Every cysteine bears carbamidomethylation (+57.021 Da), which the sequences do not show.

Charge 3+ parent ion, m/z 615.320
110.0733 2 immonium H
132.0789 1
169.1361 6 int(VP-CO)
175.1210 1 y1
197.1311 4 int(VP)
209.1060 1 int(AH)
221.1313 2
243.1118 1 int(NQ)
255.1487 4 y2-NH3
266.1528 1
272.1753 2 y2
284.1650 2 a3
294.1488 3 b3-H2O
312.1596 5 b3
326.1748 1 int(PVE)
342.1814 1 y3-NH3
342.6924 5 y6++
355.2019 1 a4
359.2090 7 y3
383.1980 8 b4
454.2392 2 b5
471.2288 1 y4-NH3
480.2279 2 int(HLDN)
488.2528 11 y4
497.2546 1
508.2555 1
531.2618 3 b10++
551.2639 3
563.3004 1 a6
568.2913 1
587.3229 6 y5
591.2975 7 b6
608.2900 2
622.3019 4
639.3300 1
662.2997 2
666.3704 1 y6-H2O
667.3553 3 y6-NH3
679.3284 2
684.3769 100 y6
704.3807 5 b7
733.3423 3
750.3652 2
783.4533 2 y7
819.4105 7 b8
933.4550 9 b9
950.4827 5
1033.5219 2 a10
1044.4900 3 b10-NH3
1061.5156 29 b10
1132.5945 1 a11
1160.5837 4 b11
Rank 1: (pyro)-QSIAAHLDNQVPVESPR
How sure: high, 99%
Mods: cyclisation to pyroglutamate on the N-terminus
Elemental formula: C79H126N24O27
Theoretical neutral mass: 1842.9224 Da
Matched intensity: 88%
Species: Homo sapiens
Neutral mass: 1842.938 Da
Order taken from the database: Q1-I3

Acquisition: Organism(s): Homo sapiens. The protease here was trypsin. Fragmentation used: HCD.